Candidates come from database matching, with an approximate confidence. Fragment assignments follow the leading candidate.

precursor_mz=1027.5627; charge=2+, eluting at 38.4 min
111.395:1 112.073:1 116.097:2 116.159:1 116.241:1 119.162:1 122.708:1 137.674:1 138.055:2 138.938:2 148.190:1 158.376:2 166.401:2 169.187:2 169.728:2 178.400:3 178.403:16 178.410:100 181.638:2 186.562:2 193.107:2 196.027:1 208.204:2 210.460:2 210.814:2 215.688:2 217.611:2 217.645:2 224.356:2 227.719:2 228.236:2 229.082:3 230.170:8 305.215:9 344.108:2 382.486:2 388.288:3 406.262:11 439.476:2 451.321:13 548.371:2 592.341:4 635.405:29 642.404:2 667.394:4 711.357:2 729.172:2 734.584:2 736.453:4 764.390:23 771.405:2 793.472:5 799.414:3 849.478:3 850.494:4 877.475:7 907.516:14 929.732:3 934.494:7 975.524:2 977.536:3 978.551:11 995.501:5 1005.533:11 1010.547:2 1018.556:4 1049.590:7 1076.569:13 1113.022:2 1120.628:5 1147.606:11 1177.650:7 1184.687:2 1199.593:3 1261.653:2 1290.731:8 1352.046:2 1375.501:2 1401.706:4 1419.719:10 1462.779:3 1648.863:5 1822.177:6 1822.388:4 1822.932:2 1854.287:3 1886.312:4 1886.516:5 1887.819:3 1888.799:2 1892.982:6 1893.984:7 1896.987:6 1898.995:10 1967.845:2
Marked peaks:
* 451.321 = y1 +K[TMTpro]
* 635.405 = y3 +PS
* 736.453 = y4 +T
* 793.472 = y5 +G
* 850.494 = y6 +G
* 907.516 = y7 +G
* 978.551 = y8 +A
* 1049.590 = y9 +A
* 1120.628 = y10 +A
* 1177.650 = y11 +G
* 1290.731 = y12 +L
* 1462.779 = y14 +GD
* 1648.863 = y15 +W
* 406.262 = b1 +[TMTpro]-T
* 592.341 = b2 +W
* 764.390 = b4 +GD
* 877.475 = b5 +L
* 934.494 = b6 +G
* 1005.533 = b7 +A
* 1076.569 = b8 +A
* 1147.606 = b9 +A
* 1261.653 = b11 +GG
* 1419.719 = b13 +GT
* 1401.706 = b13-H2O
* 849.478 = a5
* 977.536 = a7
* 1018.556 = precursor-H2O++
* 305.215 = intact tag
Potential peptides: {"[TMTpro]-TWGDLGAAAGGGTPSK[TMTpro]": "secure, 99%"}
Theoretical neutral mass: 2053.1089 Da
Cleavages seen: 13 of 15
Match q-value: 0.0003
Organism: Homo sapiens
Neutral mass: 2053.111 Da
Order not fixed by the main ion series: G3-D4, P14-S15

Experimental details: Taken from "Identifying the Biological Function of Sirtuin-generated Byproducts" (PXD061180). The biological source of the sample is Homo sapiens. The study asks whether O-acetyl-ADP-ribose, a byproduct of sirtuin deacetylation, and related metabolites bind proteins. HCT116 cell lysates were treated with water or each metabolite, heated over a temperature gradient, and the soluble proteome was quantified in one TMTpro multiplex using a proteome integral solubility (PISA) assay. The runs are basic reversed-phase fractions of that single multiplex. Sample conditions: strain: HCT116; material: cell lysate; extract: soluble fraction after 48-58 °C heat gradient; multiplexed treatments: water control, O-acetyl-ADP-ribose, ADP-ribose, nicotinamide, NAD, AMP (1 mM each). Cleavage enzyme: trypsin. Fragment spectra were generated by HCD and measured on Orbitrap Fusion Lumos.